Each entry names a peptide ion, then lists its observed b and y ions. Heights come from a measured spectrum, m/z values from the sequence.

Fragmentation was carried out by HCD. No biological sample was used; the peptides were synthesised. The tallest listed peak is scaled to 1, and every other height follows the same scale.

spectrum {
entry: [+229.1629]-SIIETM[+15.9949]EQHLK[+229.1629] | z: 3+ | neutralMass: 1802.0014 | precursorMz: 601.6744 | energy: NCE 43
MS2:
376.276=1.00 = y1
489.360=0.97 = y2
430.286=0.52 = b2
543.370=0.49 = b3
672.413=0.47 = b4
626.419=0.35 = y3
773.461=0.24 = b5
313.713=0.23 = y3++
317.202=0.23 = b1
754.477=0.04 = y4
883.520=0.03 = y5
920.496=0.03 = b6
1049.539=0.03 = b7
1177.597=0.01 = b8
}

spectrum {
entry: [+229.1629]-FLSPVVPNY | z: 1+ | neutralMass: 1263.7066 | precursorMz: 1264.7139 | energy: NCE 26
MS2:
872.544=1.00 = b6
773.476=0.27 = b5
577.355=0.18 = b3
393.177=0.07 = y3
490.323=0.07 = b2
688.366=0.05 = y6
1083.640=0.04 = b8
377.239=0.03 = b1
492.245=0.01 = y4
775.398=0.01 = y7
}

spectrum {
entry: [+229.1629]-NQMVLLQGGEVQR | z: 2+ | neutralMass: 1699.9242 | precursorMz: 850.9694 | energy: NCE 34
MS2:
702.381=1.00 = b4
815.465=0.98 = b5
472.272=0.88 = b2
603.312=0.88 = b3
344.213=0.79 = b1
175.119=0.74 = y1
999.558=0.47 = y9
928.549=0.46 = b6
402.246=0.44 = y3
886.474=0.42 = y8
645.331=0.37 = y6
773.390=0.35 = y7
1098.627=0.32 = y10
1229.667=0.22 = y11
1056.607=0.17 = b7
303.178=0.14 = y2
1357.726=0.14 = y12
1299.693=0.13 = b10
588.310=0.09 = y5
1526.820=0.05 = b12
1113.629=0.04 = b8
1398.761=0.04 = b11
531.289=0.03 = y4
1170.650=0.03 = b9
}